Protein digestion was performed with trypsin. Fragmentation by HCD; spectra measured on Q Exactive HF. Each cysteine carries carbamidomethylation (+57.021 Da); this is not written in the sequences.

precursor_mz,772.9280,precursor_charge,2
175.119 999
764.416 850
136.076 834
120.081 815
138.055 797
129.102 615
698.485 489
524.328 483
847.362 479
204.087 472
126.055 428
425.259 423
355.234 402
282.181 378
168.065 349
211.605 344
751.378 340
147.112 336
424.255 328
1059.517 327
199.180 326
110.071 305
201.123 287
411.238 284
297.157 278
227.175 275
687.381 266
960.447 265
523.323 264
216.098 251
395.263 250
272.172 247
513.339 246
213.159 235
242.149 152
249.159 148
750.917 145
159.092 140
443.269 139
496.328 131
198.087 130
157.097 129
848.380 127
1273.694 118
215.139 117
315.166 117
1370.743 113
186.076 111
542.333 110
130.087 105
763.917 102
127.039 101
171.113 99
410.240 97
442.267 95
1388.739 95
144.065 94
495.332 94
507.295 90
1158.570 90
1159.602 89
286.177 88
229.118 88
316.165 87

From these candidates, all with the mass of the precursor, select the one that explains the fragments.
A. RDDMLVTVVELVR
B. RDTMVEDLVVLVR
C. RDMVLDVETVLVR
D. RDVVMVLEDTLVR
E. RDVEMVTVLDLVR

Choice B (RDTMVEDLVVLVR). Ion matches (b and y): 5 for A, 9 for B, 6 for C, 5 for D and 5 for E.

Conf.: confident, 99%
Peaks accounted for:
- y1, 175.119
- y6, 698.485
- prec-H2O 2+, 763.917
- prec-NH3 2+, 764.416
- b7, 847.362
- b8, 960.447
- b9, 1059.517
- b10, 1158.570
- y11, 1273.694
- b12, 1370.743
- y12, 1388.739